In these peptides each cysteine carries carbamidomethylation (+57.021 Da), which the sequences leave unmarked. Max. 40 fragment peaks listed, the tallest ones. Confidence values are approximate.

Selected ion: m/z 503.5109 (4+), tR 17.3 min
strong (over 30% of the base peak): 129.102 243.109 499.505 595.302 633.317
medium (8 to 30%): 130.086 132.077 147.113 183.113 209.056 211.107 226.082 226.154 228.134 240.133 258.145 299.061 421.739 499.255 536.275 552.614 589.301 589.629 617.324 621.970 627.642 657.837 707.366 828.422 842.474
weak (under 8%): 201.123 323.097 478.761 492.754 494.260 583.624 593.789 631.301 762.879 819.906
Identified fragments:
y_1 +K 147.113
y_5 617.324
y_7 +PK 842.474
y_7²⁺ 421.739
y_8²⁺ +N 478.761
y_9²⁺ +D 536.275
y_10²⁺ +D 593.789
y_11²⁺ +K 657.837
y_12²⁺ +V 707.366
y_14²⁺ +NQ 828.422
y_14³⁺ 552.614
y_15³⁺ +Q 595.302
y_16³⁺ +N 633.317
b_2 +IN 228.134
y_1-H2O 129.102
y_1-NH3 130.086
y_2-NH3 258.145
y_13-NH3²⁺ 762.879
y_14-NH3²⁺ 819.906
b_2-NH3 211.107
precursor-NH3⁴⁺ 499.255
int(PK) 226.154
int(NQ) 243.109
precursor-NH3⁴⁺ isotope 499.505
Proposed peptide: INQNQVKDDNPKDLNQK (confidence 99%)
Modifications: none; Molecular formula: C83H139N27O31; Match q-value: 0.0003; From protein: Nuclear pore protein (nup62, Q86IX4); Organism: Dictyostelium discoideum

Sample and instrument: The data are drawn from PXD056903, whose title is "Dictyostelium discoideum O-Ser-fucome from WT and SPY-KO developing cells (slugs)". Sample origin: Dictyostelium discoideum. Conditions of this sample: strain: AX3; genotype: wild type; treatment: immunoprecipitation with anti-O-Ser-fucose antibody; extract: anti-FOS immunoprecipitate. Digestion: trypsin. Run on Q Exactive Plus, fragmented with HCD.